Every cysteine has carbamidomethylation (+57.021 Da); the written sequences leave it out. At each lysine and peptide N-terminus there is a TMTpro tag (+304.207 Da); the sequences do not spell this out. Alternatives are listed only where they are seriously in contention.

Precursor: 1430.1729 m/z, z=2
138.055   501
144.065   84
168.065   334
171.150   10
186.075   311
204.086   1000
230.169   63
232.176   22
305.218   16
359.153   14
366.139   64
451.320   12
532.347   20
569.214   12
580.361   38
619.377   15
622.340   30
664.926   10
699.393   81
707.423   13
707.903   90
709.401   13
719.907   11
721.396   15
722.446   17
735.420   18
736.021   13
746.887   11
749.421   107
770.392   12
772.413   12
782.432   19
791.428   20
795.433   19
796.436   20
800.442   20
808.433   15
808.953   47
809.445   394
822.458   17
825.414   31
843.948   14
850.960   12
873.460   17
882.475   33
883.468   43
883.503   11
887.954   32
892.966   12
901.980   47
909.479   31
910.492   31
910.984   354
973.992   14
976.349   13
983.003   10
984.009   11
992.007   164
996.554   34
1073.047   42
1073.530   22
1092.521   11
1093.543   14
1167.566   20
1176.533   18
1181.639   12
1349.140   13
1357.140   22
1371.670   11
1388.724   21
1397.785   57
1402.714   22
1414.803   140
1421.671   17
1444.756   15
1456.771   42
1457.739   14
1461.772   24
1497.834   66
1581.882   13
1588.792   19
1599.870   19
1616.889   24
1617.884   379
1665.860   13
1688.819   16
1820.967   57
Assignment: NISSEEK carrying about 1445 Da of N-glycan of unsettled composition (high, 90%)
Annotated peaks:
138.055: oxonium HexNAc fragment
144.065: oxonium HexNAc fragment
168.065: oxonium HexNAc-2H2O
186.075: oxonium HexNAc-H2O
204.086: oxonium HexNAc
366.139: oxonium HexHexNAc
451.320: y(1)
532.347: b(2)
580.361: y(2)
619.377: b(3)
707.903: Y0(2+)
709.401: y(3)
796.436: y(4)
809.445: Y1(2+)
882.475: Y1+Fuc(2+)
883.468: y(5)
910.984: Y2(2+)
984.009: Y2+Fuc(2+)
992.007: Y3(2+)
996.554: y(6)
1073.047: Y4(2+)
1414.803: Y0
1617.884: Y1
1820.967: Y2

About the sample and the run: Sample source (organism): Homo sapiens. Recorded for this sample: run type: fraction series; material: spinal cord tissue; extract: high-pH reversed-phase peptide fraction; fraction: 57. Proteolysis: trypsin. The instrument was Orbitrap Astral, and the fragmentation method was HCD.